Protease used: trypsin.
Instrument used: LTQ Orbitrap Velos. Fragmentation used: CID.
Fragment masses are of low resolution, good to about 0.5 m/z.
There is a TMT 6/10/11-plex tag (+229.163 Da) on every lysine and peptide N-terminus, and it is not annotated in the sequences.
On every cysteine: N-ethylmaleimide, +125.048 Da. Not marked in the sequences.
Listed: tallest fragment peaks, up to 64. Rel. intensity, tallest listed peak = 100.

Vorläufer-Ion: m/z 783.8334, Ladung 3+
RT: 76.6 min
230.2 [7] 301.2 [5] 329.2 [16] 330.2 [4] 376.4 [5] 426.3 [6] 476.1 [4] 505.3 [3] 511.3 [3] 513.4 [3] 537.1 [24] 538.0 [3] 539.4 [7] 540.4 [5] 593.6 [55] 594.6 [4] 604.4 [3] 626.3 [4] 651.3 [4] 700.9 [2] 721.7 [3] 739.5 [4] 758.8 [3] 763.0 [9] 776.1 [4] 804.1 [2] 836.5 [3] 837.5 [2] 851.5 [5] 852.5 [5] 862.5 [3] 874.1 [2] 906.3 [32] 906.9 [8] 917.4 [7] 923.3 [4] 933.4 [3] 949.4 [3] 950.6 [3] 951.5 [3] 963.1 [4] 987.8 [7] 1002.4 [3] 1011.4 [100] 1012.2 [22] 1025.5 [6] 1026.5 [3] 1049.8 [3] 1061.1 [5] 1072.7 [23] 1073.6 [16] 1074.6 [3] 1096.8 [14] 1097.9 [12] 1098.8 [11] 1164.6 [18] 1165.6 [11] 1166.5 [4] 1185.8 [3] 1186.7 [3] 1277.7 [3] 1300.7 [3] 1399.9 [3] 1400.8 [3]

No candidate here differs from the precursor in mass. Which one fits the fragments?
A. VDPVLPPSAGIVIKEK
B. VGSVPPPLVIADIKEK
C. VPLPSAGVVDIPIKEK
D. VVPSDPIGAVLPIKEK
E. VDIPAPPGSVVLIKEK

Candidate C: VPLPSAGVVDIPIKEK.

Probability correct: 99%
Identified fragments:
376.4	y1
505.3	y2
862.5	y3
1072.7	y5
1185.8	y6
593.6	y6^2
1399.9	y8
906.3	y13^2
1011.4	y15^2
329.2	b1
426.3	b2
539.4	b3
851.5	b7
950.6	b8
1049.8	b9
1164.6	b10
1277.7	b11
923.3	b14^2
987.8	b15^2
301.2	a1
537.1	y5^2 or y11-18^3
1073.6	y5 isotope
1165.6	b10 isotope
1400.8	y8 isotope